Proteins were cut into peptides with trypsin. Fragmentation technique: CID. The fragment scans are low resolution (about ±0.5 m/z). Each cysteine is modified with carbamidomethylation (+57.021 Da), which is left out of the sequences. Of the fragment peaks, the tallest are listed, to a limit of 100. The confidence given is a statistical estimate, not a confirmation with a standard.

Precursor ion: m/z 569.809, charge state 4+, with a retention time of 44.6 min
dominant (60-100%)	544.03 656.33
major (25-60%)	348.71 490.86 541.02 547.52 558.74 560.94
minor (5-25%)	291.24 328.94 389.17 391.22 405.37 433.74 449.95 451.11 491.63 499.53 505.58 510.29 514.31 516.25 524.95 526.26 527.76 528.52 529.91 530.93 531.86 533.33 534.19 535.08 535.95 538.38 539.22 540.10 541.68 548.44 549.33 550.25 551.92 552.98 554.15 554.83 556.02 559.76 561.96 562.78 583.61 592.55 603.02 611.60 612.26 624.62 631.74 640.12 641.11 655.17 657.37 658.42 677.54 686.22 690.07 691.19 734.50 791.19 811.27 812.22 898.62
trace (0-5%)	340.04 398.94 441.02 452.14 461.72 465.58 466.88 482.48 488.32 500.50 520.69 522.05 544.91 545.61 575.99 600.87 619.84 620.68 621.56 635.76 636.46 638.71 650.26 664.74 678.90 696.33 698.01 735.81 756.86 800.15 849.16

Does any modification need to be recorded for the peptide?
No modification to report.

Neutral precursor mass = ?
M = (m/z − 1.00728) × 4 = 2275.207 Da.

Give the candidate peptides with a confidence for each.
YPQKRPPWEVEGARPRPGR
How sure: 95%

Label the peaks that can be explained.
405.37: y7^2, 547.52: y10^2, 612.26: y11^2, 389.17: b3, 734.50: b12^2, 656.33: b5-NH3, 657.37: b5-NH3 13C